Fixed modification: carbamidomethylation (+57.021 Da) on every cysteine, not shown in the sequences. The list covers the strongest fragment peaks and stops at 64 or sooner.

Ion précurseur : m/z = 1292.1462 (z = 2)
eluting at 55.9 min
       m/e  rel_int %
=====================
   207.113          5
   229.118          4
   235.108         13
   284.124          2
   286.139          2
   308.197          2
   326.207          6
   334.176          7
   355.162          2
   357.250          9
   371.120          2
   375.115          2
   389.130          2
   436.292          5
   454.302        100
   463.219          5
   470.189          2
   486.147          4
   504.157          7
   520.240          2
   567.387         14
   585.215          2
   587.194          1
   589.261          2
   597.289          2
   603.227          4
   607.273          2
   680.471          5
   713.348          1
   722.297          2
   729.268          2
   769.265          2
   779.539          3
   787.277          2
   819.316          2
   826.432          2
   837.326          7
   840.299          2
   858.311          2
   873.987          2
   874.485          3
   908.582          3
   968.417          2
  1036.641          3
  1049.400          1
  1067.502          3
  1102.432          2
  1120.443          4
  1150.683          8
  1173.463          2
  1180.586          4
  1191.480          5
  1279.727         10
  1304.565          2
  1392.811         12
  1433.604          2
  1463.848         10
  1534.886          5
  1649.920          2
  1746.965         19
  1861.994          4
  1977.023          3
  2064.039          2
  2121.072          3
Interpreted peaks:
357.250,y3
454.302,y4
567.387,y5
680.471,y6
779.539,y7
908.582,y8
1036.641,y9
1150.683,y10
1279.727,y11
1392.811,y12
1463.848,y13
1534.886,y14
1649.920,y15
1746.965,y16
873.987,y16²⁺
1861.994,y17
1977.023,y18
2064.039,y19
2121.072,y20
235.108,b2
334.176,b3
463.219,b4
520.240,b5
607.273,b6
722.297,b7
837.326,b8
1049.400,b10
1120.443,b11
1191.480,b12
1304.565,b13
1433.604,b14
436.292,y4-H2O
589.261,b6-H2O
819.316,b8-H2O
1102.432,b11-H2O
1173.463,b12-H2O
207.113,a2
229.118,VE internal
284.124,PDA internal
286.139,VEG internal
308.197,LPP internal
355.162,PDAA internal
375.115,GSDD internal
389.130,EGSD internal
597.289,PDAALE internal
874.485,y16²⁺ isotope
Ranked matches:
1) AYVEGSDDPDAALENQEVILPPLK 99%
Formula: C114H179N27O41
Monoisotopic mass: 2582.2752 Da
Mass error: +1.0 ppm
Intensity explained: 86%
Protein match: DNA topoisomerase 1 (topA, P73810)
Protein positions: 439-462
Measured neutral mass: 2582.278 Da
Stretches of unproven order: A1-Y2, P22-K24

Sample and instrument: The material is from Synechocystis sp. PCC 6803 substr. GT-I. Sample details: strain: PCC 6803 substrain GT-I; material: cells; medium: BG-11; setting: turbidostat photobioreactor, artificial day-night light regime, 7% CO2. The proteins underwent trypsin digestion. Peptides were fragmented with HCD and the spectra were recorded on Q Exactive HF.